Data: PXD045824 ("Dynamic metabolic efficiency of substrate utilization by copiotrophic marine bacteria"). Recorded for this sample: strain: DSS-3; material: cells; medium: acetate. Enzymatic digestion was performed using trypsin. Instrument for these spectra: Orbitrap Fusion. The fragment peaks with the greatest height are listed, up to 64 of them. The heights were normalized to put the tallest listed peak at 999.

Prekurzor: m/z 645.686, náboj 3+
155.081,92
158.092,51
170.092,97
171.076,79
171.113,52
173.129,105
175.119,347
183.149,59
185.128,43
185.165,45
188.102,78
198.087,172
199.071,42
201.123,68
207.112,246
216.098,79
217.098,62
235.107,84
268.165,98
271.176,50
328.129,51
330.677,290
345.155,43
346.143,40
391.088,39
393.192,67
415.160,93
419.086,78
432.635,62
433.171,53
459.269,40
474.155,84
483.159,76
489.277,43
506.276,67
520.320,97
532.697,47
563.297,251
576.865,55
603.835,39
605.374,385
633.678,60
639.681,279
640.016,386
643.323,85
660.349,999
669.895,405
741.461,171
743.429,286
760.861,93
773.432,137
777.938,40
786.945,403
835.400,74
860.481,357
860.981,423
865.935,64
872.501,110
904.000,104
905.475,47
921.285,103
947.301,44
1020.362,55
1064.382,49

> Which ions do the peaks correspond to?
175.119: y1 +R
741.461: y7
520.320: y10^2 +AAR
576.865: y11^2 +L
605.374: y12^2 +G
669.895: y13^2 +E
743.429: y14^2 +F
786.945: y15^2 +S
860.481: y16^2 +F
904.000: y17^2 +S
216.098: b2 +QS
158.092: y1-NH3
271.176: y2-NH3
777.938: y15-H2O^2
198.087: b2-H2O
199.071: b2-NH3
345.155: b3-H2O
346.143: b3-NH3
433.171: b4-NH3
188.102: a2
639.681: precursor-H2O^3
640.016: precursor-NH3^3
171.113: int GL
185.128: int LA
207.112: int SF-CO
217.098: int SF-H2O
235.107: int SF
268.165: int PVA
860.981: y16^2 13C

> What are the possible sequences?
QSFSFEGLAARPVASVLR (99%)

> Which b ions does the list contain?
b2.

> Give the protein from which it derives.
Aminopeptidase N (pepN, Q5LPK7, Ruegeria pomeroyi), residues 501 to 518.

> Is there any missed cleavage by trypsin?
Count: 0.